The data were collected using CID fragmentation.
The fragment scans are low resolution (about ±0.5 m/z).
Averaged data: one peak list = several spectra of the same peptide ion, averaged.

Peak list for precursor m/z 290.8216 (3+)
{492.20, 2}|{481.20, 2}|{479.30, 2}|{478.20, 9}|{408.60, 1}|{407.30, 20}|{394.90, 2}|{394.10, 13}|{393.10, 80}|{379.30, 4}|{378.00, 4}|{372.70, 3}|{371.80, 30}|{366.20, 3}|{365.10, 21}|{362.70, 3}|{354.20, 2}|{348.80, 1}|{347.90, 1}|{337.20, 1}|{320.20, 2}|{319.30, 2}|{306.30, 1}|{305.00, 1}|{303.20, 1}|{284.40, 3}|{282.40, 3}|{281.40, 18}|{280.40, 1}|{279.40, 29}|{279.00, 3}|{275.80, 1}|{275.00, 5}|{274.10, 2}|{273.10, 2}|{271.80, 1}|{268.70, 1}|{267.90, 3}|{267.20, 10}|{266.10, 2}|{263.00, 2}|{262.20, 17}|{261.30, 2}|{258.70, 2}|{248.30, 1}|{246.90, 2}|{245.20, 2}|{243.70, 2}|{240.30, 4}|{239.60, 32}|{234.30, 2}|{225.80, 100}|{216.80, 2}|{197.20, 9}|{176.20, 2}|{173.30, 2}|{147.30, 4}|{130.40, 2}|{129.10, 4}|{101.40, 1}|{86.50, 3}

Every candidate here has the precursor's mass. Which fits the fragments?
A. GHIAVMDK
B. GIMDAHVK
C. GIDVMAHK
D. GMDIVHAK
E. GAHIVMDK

Final answer: E, GAHIVMDK.

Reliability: 0.99
Assignments:
y_3 393.10
b_5²⁺ 239.60
y_6²⁺ 371.80
y_7²⁺ 407.30
y_2 262.20
y_3 iso1 394.10
b_5 478.20
y_3²⁺ 197.20
b_4 379.30
y_1 147.30
y_4²⁺ 246.90
y_4 492.20
b_3 266.10
b_5 iso1 479.30